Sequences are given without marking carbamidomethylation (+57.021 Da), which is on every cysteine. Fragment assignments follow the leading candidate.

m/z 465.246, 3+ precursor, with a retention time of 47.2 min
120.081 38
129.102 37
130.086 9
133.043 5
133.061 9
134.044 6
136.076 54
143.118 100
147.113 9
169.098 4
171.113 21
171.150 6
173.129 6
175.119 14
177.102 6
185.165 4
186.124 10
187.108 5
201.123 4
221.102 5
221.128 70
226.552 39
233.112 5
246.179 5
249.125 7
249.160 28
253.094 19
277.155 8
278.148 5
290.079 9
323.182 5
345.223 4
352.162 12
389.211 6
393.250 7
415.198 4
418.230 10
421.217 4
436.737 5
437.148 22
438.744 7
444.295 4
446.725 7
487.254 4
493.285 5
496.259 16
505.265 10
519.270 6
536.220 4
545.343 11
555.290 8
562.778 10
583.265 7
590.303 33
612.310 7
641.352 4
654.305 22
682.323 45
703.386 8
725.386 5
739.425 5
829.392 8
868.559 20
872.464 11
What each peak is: [(143.118, "a2"), (120.081, "immonium F"), (171.113, "b2"), (496.259, "y9-H2O++"), (352.162, "int. VDH"), (872.464, "y8"), (505.265, "y9++"), (562.778, "y10++"), (418.230, "y4"), (555.290, "y5"), (612.310, "y11++"), (134.044, "y1"), (278.148, "y5++"), (323.182, "int. HGK"), (725.386, "y7"), (436.737, "y8++"), (233.112, "y2")]
Leading candidate: GIVDHFGLHGKVD
ID confidence: very high, 99%
Elemental formula: C63H96N18O18; Calculated monoisotopic mass: 1392.7150 Da; Share of listed intensity explained: 31%; Cleavages seen: 9 of 12; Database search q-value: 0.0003; Source protein: 8-amino-7-ketopelargonate synthase (CBS1_05690, A0ABX5QS44); Residues: 223-235; Measured neutral mass: 1392.716 Da; Peptide ends: one end was not made by the enzyme; Order taken from the database: G1-I2, G7-L8, G10-K11

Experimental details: The biological material was derived from Fervidobacterium changbaicum. Recorded for this sample: strain: CBS-1; genome: CP026721. The proteins underwent trypsin digestion. Instrument of acquisition: Orbitrap Exploris 480.